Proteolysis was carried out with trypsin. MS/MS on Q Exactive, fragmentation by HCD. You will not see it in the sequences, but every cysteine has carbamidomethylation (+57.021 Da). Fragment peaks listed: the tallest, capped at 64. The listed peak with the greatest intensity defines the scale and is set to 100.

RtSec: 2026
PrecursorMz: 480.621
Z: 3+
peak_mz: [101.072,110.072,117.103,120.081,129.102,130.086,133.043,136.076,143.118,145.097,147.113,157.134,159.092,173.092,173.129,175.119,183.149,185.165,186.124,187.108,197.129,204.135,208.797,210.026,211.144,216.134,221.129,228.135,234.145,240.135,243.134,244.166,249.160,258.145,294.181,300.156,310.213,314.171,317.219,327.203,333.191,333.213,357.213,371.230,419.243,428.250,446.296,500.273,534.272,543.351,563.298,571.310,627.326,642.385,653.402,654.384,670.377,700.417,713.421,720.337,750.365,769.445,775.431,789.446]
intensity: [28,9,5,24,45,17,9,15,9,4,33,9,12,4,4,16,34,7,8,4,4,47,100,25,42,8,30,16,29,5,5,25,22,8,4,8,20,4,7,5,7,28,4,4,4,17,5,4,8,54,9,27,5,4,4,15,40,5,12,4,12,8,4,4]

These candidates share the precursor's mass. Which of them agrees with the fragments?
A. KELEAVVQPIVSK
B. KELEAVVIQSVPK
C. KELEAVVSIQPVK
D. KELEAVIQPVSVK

A, namely KELEAVVQPIVSK. Ion types: b and y; matched: 11 for A, 8 for B, 7 for C and 7 for D.

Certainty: confident, 99%
Ion assignments: y5 = 543.35 | y1-18 = 129.10 | b6 = 670.38 | y1 = 147.11 | y2 = 234.15 | y3 = 333.21 | immonium Q = 101.07 | b5 = 571.31 | int(PIV) = 310.21 | y1-17 = 130.09 | y6-17 = 654.38 | b2 = 258.15 | b7 = 769.45 | y2-18 = 216.13 | int(EAV) = 300.16 | b2-18 = 240.14 | y6-18^2+ = 327.20 | y4 = 446.30 | b4 = 500.27 | y6-18 = 653.40 | int(LEA) = 314.17 | b3 = 371.23 | a6 = 642.39 | y10^3+ = 357.21